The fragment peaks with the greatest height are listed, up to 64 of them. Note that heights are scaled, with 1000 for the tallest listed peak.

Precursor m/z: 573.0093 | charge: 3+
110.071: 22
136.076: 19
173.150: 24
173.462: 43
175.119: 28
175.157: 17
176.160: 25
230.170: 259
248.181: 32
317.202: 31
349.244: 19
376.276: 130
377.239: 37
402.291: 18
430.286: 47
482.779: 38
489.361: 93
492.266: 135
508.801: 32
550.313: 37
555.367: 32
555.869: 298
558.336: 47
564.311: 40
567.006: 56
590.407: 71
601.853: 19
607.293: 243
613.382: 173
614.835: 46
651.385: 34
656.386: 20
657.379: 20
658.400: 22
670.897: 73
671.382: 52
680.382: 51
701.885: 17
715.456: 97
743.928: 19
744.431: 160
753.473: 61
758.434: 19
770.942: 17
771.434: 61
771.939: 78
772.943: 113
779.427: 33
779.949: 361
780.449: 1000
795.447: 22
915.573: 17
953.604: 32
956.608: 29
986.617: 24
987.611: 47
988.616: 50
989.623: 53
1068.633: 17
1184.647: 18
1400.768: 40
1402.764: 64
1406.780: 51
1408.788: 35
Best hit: [TMT6plex]-FDDK[TMT6plex]YTLK[TMT6plex] - confident
Mods: a TMT 6/10/11-plex tag on the N-terminus, a TMT 6/10/11-plex tag on K4 and a TMT 6/10/11-plex tag on K8; Calculated monoisotopic mass: 1716.0067 Da; Error: -0.3 ppm; Share of listed intensity explained: 37%; Backbone bonds with an ion: 7 of 7; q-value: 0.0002; Taxon: Homo sapiens; Neutral mass: 1716.006 Da; Order not shown by the fragments: none
Assigned peaks: [(376.276, "y1"), (489.361, "y2"), (590.407, "y3"), (753.473, "y4"), (555.869, "y5++"), (613.382, "y6++"), (670.897, "y7++"), (377.239, "b1"), (492.266, "b2"), (607.293, "b3"), (482.779, "b4++"), (564.311, "b5++"), (614.835, "b6++"), (671.382, "b7++"), (349.244, "a1"), (567.006, "prec-H2O+++"), (136.076, "immonium Y"), (230.170, "whole tag")]

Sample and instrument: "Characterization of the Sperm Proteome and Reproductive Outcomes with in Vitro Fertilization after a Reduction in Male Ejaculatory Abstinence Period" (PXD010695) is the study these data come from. Sample source (organism): Homo sapiens. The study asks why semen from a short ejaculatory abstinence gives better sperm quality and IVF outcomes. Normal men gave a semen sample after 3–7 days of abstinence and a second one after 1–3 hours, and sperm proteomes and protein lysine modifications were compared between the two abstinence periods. Recorded for this sample: material: sperm from semen; clinical group: normal. Digestion enzyme: trypsin. Setup: Orbitrap Fusion, HCD.